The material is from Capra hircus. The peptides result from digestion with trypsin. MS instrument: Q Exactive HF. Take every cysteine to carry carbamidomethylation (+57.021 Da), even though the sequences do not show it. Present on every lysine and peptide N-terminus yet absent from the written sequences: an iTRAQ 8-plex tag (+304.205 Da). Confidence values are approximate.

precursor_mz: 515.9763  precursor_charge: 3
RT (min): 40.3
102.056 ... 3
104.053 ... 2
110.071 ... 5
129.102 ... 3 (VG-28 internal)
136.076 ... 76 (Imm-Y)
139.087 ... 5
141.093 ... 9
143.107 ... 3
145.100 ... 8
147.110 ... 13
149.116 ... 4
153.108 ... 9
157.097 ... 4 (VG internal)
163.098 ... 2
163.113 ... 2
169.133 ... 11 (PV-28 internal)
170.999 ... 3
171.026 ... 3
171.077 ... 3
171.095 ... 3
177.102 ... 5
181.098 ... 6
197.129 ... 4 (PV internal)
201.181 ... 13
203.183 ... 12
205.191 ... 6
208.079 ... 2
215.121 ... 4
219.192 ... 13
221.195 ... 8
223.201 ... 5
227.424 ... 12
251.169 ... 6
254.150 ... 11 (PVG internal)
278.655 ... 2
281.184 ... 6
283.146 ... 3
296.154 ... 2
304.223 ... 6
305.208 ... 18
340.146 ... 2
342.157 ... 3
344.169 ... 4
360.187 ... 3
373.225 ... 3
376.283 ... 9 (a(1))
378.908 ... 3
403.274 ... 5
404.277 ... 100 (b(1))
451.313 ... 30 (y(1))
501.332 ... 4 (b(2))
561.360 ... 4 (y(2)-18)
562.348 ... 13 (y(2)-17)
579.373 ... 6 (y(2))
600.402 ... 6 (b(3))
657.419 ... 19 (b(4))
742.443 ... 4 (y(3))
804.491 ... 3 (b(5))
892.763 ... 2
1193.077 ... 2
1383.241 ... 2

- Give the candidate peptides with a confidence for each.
  VPVGFYQK
Certainty: 99%
Close rivals: none